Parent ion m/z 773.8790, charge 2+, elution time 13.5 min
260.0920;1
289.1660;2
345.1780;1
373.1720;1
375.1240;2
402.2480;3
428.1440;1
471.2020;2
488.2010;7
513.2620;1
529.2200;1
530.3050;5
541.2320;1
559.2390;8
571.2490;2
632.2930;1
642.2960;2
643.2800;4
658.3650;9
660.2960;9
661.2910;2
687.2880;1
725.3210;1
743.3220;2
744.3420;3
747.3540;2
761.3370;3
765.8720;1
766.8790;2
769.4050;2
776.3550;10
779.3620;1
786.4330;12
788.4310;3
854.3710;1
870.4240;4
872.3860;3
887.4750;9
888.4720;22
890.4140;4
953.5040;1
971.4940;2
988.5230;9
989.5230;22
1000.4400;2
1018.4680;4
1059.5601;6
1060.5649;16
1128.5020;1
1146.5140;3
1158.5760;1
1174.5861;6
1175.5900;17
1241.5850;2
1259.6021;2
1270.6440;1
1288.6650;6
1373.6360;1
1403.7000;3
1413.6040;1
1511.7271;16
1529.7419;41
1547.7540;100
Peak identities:
* 786.43 = y6
* 658.37 = y5
* 988.52 = y8
* 887.48 = y7
* 660.30 = b7
* 559.24 = b6
* 488.20 = b5
* 1059.56 = y9
* 1174.59 = y10
* 530.31 = y4
* 402.25 = y3
* 761.34 = b8
* 743.32 = b8-18
* 289.17 = y2
* 971.49 = y8-17
* 1000.44 = b10-17
* 1241.59 = b12-17
* 769.41 = y6-17
* 541.23 = b6-18
* 1270.64 = y11-17
* 373.17 = b4
* 345.18 = a4
* 260.09 = b3
* 632.29 = a7
Proposed peptides: {"GSDLDATTQQQLNR": 0.99}
Elemental formula: C61H103N21O26 | Precursor error: +3.3 ppm | Intensity explained: 25% | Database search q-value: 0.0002 | Source protein: ATP synthase subunit alpha (atp1, A0A222AK68) | Protein positions: 405-418 | Stretches of unproven order: G1-D3, N13-R14

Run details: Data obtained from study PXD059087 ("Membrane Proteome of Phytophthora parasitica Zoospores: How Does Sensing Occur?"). The biological source of the sample is Phytophthora nicotianae. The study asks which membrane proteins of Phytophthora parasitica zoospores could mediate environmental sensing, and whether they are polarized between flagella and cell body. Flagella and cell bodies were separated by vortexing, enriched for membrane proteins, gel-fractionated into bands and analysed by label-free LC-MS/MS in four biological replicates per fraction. Sample details: material: zoospore flagella membrane fraction; time: zoospore stage; medium: V8 liquid medium, then 2% water agar for 7 days, zoospores released in water; extract: membrane-enriched (Mem-PER), SDS-PAGE gel band in-gel tryptic digest. The protein sample was treated with trypsin for digestion. Instrument: timsTOF Pro.